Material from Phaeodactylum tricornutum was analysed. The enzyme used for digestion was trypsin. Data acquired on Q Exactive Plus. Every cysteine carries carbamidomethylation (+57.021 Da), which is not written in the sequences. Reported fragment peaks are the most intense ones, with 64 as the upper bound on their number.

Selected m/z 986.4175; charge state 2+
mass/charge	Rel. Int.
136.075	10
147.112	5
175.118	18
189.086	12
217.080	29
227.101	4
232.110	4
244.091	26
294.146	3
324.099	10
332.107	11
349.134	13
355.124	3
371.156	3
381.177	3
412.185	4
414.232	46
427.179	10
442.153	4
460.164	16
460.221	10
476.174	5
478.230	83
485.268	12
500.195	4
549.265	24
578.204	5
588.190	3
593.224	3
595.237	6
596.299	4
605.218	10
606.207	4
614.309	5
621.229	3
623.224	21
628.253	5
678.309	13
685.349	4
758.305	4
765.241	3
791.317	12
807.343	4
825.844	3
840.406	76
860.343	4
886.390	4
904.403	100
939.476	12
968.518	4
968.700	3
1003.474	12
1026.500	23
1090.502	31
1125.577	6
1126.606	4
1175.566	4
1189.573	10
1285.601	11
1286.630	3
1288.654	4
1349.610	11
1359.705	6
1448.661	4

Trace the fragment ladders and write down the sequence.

Precursor: m/z 986.4175; charge: 2+; neutral mass: 1970.820 Da.

The y ions, taken from the C-terminus, build up from water plus a proton (19.018):
y1 147.112: +128.094 = K
y2 294.146: +147.034 = M(+15.99)
y3 381.177: +87.031 = S
y4 478.230: +97.053 = P
y5 549.265: +71.035 = A
y6 678.309: +129.044 = E
y7 807.343: +129.034 = E
y8 904.403: +97.060 = P
y9 1003.474: +99.071 = V
y10 1090.502: +87.028 = S
y11 1189.573: +99.071 = V
y12 1349.610: +160.037 = C(+57.02)
Between the last y ion and the whole peptide (MH+): 622.22 = a stretch that the mass alone does not identify

b series, N-terminal end first, starting from the mass of a proton (1.007):
b2 217.080: +216.073 = a gap that may be D + T, or E + S (this step gives no order)
b3 332.107: +115.027 = D
b4 460.164: +128.057 = Q
b5 623.224: +163.060 = Y

Combined: [216.073]DQYCVSVPEEAPSM[Oxidation]K. These steps give only the mass of each gap.

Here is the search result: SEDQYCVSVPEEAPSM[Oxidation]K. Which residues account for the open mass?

216.073 Da is SE, whose residues add up to 216.075.
The peptide's calculated mass is 1970.824 Da.

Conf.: confident
What each peak is:
- 136.075: immonium Y
- 147.112: y(1)
- 189.086: a(2)
- 217.080: b(2)
- 227.101: PE internal
- 244.091: DQ internal
- 294.146: y(2)
- 324.099: YC internal
- 332.107: b(3)
- 381.177: y(3)
- 414.232: y(4)-CH4SO
- 427.179: PEEA internal
- 442.153: b(4)-H2O
- 460.164: b(4)
- 460.221: y(4)-H2O
- 478.230: y(4)
- 485.268: y(5)-CH4SO
- 549.265: y(5)
- 605.218: b(5)-H2O
- 614.309: y(6)-CH4SO
- 623.224: b(5)
- 678.309: y(6)
- 765.241: b(6)-H2O
- 807.343: y(7)
- 840.406: y(8)-CH4SO
- 886.390: y(8)-H2O
- 904.403: y(8)
- 939.476: y(9)-CH4SO
- 1003.474: y(9)
- 1026.500: y(10)-CH4SO
- 1090.502: y(10)
- 1125.577: y(11)-CH4SO
- 1189.573: y(11)
- 1285.601: y(12)-CH4SO
- 1349.610: y(12)
- 1448.661: y(13)-CH4SO